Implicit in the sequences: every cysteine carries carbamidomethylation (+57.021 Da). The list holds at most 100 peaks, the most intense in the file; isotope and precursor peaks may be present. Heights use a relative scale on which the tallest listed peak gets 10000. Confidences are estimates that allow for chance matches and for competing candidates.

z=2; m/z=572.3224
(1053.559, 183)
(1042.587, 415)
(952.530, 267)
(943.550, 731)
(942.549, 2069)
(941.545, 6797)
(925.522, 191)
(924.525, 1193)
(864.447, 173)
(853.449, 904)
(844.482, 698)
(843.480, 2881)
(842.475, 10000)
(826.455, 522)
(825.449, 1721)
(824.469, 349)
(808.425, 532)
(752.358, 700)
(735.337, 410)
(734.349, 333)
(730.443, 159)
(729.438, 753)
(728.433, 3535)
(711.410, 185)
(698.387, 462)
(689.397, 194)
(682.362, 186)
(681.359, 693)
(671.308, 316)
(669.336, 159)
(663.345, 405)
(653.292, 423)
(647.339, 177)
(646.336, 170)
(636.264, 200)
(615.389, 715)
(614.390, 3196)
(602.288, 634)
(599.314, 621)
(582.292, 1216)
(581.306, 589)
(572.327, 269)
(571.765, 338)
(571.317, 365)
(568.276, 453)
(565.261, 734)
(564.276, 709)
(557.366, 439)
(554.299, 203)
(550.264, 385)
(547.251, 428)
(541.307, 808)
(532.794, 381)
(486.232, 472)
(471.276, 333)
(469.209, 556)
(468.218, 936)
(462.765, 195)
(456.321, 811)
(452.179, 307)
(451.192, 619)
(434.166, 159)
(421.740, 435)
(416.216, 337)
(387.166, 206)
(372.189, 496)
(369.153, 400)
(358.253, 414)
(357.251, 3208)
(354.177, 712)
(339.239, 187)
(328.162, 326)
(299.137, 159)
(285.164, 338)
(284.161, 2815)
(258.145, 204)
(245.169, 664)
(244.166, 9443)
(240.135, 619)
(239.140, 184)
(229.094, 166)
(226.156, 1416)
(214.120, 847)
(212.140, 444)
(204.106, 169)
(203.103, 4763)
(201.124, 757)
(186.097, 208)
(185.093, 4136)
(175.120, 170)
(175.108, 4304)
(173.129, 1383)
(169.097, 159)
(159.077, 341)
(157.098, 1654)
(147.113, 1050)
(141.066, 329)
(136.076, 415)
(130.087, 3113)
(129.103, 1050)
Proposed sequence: TTVNNGTVLPK (99%)
Molecular formula: C49H86N14O17
Share of listed intensity explained: 79%
Cleavages seen: 10 of 10
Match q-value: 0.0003
From protein: Echinoderm microtubule-associated protein-like 1 (Eml1, Q05BC3)
Position in protein: 95-105
Precursor neutral mass: 1142.630 Da
Residues the ladder does not order: none
Peaks accounted for:
mz,ion
129.103,y(1)-H2O
130.087,y(1)-NH3
141.066,internal GT-H2O
147.113,y(1)
159.077,internal GT
173.129,internal TV-CO
175.108,a(2)
185.093,b(2)-H2O
186.097,b(2)-H2O iso1
201.124,internal TV
203.103,b(2)
204.106,b(2) iso1
214.120,internal VN
226.156,y(2)-H2O
229.094,internal NN
240.135,internal GTV-H2O
244.166,y(2)
245.169,y(2) iso1
258.145,internal GTV
284.161,b(3)-H2O
285.164,b(3)-H2O iso1
328.162,internal VNN
339.239,y(3)-H2O
357.251,y(3)
358.253,y(3) iso1
372.189,internal NGTV
387.166,internal NNGT
416.216,b(4)
421.740,y(8)(2+)
456.321,y(4)
462.765,y(9)-NH3(2+)
471.276,y(9)(2+)
557.366,y(5)
572.327,prec(2+)
614.390,y(6)
615.389,y(6) iso1
671.308,b(7)-NH3
711.410,y(7)-NH3
728.433,y(7)
729.438,y(7) iso1
730.443,y(7) iso2
824.469,y(8)-H2O
825.449,y(8)-NH3
826.455,y(8)-NH3 iso1
842.475,y(8)
843.480,y(8) iso1
844.482,y(8) iso2
924.525,y(9)-NH3
925.522,y(9)-NH3 iso1
941.545,y(9)
942.549,y(9) iso1
943.550,y(9) iso2
1042.587,y(10)

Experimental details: Species of origin: Mus musculus. For digestion, trypsin was used. The peptide ions were fragmented by HCD; the mass spectrometer was Q Exactive.